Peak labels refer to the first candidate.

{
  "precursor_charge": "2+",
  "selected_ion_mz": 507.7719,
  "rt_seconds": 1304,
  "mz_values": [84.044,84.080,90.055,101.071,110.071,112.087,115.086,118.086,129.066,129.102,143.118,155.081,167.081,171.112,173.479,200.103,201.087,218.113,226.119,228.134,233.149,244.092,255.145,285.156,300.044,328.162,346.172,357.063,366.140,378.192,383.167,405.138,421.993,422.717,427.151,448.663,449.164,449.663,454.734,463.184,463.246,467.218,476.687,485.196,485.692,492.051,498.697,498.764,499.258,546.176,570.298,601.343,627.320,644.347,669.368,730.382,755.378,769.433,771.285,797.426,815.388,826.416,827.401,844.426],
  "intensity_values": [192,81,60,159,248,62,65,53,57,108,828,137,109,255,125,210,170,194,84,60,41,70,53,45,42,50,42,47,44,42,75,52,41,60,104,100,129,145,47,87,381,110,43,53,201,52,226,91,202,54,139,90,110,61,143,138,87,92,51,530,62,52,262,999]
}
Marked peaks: y1 at 90.055 | y2 at 218.113 | y3 at 346.172 | y5 at 601.343 | y6 at 730.382 | y7 at 844.426 | y7^2 at 422.717 | b2 at 171.112 | b3 at 285.156 | b5 at 570.298 | b6 at 669.368 | b7 at 797.426 | b8^2 at 463.246 | y2-18 at 200.103 | y2-17 at 201.087 | y3-18 at 328.162 | y7-18 at 826.416 | y7-17 at 827.401 | b8-17^2 at 454.734 | a2 at 143.118 | a7 at 769.433 | precursor-18^2 at 498.764 | precursor-17^2 at 499.258 | int. VQ at 228.134 | int. NE at 244.092 | immonium E-18 at 84.044 | immonium Q at 101.071 | immonium R-17 at 112.087
Interpretation: AVNERVQQA (confident)
Molecular formula: C41H71N15O15 | Monoisotopic mass: 1013.5254 Da | Mass error: +3.8 ppm | Cleavages seen: 7 of 8 | From protein: Pyridoxal phosphate homeostasis protein (PLPBP, O94903) | Protein's organism: Homo sapiens | Observed mass: 1013.529 Da | Order not shown by the fragments: A1-V2

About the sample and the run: The origin of the sample is Homo sapiens. Experimental condition: run type: fraction series; strain: SK-N-MC expressing HLA-A*02:01; material: cells; health: Ewing sarcoma; treatment: interferon gamma; dose: 100 IU/mL; time: 24 h; extract: HLA class I peptides (bb7.2 immunoprecipitation); fraction: 7. These peptides were analyzed without prior protease digestion. Instrument: Orbitrap Fusion (fragmentation by HCD).